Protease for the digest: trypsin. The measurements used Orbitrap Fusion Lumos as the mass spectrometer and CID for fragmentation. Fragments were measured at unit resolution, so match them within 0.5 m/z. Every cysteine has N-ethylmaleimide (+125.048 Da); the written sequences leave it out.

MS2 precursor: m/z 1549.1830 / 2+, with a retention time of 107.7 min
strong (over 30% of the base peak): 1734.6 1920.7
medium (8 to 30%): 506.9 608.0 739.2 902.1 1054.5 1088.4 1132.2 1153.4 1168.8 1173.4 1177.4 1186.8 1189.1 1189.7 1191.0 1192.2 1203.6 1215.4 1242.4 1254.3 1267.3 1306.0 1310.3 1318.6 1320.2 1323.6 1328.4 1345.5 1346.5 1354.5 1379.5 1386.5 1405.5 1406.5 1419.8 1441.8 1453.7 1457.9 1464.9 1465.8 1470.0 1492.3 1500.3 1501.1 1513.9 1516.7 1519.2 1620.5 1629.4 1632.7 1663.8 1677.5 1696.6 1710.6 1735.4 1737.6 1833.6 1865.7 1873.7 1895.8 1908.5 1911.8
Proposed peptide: DVENNIANSGYSVGGAGSSETWYMTAFNR, probability 99%
Mods: none
Formula: C132H193N37O48S
Monoisotopic mass: 3096.3519 Da
Mass error: -0.2 ppm
Intensity explained: 42%
Bonds covered: 13 of 28
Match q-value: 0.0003
Assigned peaks: y4 = 506.9, y5 = 608.0, y6 or b7-NH3 = 739.2, y7 = 902.1, y8 = 1088.4, b11 = 1177.4, y10 = 1318.6, b13-H2O = 1345.5, b13-NH3 = 1346.5, y11 = 1405.5, y12 = 1492.3, y14 = 1620.5, y15 = 1677.5, y16 = 1734.6, y16 isotope = 1735.4, y17 = 1833.6, b20 = 1908.5, y18 = 1920.7